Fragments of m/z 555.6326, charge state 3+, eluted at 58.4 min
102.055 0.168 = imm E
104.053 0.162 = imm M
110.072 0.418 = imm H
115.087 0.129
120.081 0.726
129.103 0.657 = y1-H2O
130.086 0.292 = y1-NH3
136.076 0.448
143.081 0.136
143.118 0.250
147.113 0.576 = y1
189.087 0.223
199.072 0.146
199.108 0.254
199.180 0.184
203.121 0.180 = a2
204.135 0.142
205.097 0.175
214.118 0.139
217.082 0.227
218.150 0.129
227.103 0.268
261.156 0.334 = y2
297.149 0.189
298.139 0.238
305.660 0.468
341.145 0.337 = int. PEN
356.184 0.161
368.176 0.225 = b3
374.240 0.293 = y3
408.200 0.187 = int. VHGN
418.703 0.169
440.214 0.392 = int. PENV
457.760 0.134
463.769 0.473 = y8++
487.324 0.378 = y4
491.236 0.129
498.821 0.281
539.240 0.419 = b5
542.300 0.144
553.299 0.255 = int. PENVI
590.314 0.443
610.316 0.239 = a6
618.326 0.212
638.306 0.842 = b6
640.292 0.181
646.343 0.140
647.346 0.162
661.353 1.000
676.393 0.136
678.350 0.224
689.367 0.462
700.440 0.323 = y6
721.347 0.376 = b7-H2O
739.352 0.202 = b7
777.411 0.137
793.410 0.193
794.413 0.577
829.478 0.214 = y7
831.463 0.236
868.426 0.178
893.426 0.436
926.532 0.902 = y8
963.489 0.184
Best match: MVHGNVTPENVILNK, almost certain, 99%
Mods: none
Molecular formula: C72H121N21O22S
Calculated mass: 1663.8716 Da
Mass error: +2.6 ppm
Intensity explained: 46%
Bond coverage: 10 of 14
From protein: SCY1-like protein 2 (Scyl2, Q8CFE4)
Position in protein: 174-188
Protein's organism: Mus musculus
Order taken from the database: M1-H3, G4-N5, N10-V11

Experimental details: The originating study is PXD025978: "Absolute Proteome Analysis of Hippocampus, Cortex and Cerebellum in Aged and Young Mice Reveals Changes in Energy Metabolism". Organism(s): Mus musculus. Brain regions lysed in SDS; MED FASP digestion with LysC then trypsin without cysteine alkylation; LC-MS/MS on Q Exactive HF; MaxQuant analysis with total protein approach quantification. Sample conditions: strain: C57BL/10J; extract: SDS lysate, MED FASP LysC and trypsin digest. The protease used was trypsin. Fragmentation by HCD; spectra measured on Q Exactive HF.